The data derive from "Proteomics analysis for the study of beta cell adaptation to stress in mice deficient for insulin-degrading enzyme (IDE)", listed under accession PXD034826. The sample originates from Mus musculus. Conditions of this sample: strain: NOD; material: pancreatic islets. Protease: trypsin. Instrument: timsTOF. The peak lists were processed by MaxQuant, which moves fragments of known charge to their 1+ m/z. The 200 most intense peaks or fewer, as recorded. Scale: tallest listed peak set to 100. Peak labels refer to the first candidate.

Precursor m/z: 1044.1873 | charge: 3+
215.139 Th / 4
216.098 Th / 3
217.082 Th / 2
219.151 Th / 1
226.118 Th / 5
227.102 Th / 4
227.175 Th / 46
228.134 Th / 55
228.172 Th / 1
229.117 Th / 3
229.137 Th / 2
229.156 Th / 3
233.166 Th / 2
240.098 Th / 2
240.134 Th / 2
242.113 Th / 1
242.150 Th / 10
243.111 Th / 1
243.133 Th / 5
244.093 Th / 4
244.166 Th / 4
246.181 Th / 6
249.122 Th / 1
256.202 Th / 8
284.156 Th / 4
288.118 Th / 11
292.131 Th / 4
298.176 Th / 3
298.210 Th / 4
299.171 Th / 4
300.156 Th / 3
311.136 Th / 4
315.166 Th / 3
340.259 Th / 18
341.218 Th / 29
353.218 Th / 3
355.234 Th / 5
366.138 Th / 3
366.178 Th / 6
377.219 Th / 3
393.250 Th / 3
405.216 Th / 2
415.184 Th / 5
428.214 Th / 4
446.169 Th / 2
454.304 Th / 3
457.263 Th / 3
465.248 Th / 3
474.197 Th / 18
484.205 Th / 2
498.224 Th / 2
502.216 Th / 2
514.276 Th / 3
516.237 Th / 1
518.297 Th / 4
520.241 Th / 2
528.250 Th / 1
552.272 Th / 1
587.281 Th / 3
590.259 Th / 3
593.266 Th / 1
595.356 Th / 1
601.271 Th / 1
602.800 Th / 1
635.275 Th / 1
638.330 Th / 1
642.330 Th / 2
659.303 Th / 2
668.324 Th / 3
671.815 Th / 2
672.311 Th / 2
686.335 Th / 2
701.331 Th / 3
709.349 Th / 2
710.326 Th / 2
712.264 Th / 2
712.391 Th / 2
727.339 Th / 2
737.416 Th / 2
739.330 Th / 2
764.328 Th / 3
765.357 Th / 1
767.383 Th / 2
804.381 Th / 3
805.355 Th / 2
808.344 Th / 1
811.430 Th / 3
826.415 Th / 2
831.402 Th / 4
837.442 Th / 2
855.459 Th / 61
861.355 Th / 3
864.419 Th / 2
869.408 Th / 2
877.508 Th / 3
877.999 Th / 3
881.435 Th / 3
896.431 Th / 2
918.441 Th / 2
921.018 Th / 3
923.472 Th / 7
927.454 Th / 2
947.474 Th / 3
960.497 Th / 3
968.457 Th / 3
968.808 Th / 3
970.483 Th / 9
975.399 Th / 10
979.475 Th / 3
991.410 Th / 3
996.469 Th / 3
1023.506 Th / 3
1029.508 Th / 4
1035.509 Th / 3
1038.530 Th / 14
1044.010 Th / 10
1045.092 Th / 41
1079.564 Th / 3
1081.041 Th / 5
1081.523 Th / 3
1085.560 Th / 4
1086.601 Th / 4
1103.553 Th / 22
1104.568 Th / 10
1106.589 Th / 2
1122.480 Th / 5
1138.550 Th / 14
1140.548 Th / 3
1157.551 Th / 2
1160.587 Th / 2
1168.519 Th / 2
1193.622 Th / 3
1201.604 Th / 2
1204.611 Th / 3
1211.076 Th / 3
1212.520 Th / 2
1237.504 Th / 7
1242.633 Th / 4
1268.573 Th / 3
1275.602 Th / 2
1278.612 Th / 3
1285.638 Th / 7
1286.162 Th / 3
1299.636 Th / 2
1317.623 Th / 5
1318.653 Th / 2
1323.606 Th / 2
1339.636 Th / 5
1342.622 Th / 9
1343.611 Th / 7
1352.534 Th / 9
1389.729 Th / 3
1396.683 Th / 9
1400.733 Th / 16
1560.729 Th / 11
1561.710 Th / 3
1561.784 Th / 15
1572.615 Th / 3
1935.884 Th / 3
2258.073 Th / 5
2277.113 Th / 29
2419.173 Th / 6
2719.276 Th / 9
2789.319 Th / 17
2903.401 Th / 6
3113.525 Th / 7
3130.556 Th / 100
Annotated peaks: 228.13 is b2; 228.17 is y2-H2O; 229.14 is b2 iso1; 229.16 is y2-NH3; 246.18 is y2; 298.18 is y5^2; 315.17 is int(EGK); 340.26 is int(IIL); 341.22 is b3; 393.25 is y3; 454.30 is b4; 712.39 is b6; 727.34 is y13-NH3^2; 837.44 is y7-H2O; 855.46 is y7; 923.47 is b17^2; 970.48 is y8; 996.47 is y18^2; 1081.04 is b20^2; 1138.55 is b21^2; 1285.64 is y11; 1561.78 is b14; 2258.07 is b21-H2O; 2419.17 is y22; 2903.40 is y26; 3130.56 is prec
Plausible peptides:
1. NIILEEGKEILVGDVGQTVDDPYTTFVK + a calcium ion in place of two protons (+37.947 Da) (site open) (tentative, 40%)
2. anything else (tentative, 60%)
Observed mass: 3129.540 Da